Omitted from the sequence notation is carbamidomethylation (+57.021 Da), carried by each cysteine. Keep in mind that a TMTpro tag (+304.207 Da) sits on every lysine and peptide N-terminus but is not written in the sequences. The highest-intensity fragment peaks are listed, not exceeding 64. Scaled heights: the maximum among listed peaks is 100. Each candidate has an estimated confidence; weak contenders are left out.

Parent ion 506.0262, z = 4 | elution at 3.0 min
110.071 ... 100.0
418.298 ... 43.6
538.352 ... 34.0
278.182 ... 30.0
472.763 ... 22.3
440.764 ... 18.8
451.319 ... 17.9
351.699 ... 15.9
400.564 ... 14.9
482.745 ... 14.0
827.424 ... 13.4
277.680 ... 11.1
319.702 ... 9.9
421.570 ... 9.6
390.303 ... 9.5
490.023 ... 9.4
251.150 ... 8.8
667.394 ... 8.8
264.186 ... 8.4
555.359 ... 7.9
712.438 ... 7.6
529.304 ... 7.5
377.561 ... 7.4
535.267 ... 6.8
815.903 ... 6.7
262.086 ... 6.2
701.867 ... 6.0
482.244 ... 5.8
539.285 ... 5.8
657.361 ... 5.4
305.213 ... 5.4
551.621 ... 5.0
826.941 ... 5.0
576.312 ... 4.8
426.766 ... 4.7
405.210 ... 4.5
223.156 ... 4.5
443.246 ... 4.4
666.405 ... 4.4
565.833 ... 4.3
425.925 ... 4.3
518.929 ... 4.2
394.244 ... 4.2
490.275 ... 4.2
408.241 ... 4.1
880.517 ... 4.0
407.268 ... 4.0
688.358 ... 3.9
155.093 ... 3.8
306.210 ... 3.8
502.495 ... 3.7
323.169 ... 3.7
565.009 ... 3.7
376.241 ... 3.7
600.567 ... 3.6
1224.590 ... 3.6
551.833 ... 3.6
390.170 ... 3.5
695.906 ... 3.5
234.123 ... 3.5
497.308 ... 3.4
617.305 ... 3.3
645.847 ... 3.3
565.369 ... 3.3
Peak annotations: [(110.071, "immonium H"), (223.156, "internal LH-CO"), (251.150, "internal LH"), (278.182, "b2^2"), (305.213, "tag ion"), (351.699, "b3^2"), (390.170, "internal M(ox)LE"), (390.303, "a1"), (405.210, "y4-H2O^2"), (408.241, "b4^2"), (418.298, "b1"), (451.319, "y1"), (472.763, "b5^2"), (482.745, "y5^2"), (490.023, "precursor-CH4SO^4"), (490.275, "precursor-CH4SO^4 isotope"), (529.304, "b6^2"), (535.267, "y10^3"), (538.352, "y2"), (539.285, "y6^2"), (555.359, "b2"), (667.394, "y3"), (827.424, "y4"), (880.517, "b5-CH4SO")]
Putative IDs:
- LHM(ox)LELHCESK (high)
Mods: oxidation on M3
Elemental formula: C75[13C]14H147N19[15N]4O25S2
Calculated monoisotopic mass: 2020.0731 Da
Mass error: +1.3 ppm
Backbone bonds with an ion: 10 of 10
Precursor neutral mass: 2020.076 Da
Stretches of unproven order: none

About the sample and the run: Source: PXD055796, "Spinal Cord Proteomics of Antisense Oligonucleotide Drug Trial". Organism: Homo sapiens. Sample conditions: run type: fraction series; material: spinal cord tissue; extract: high-pH reversed-phase peptide fraction; fraction: 06. Proteins were cut into peptides with trypsin. The instrument was Orbitrap Astral, and the fragmentation method was HCD.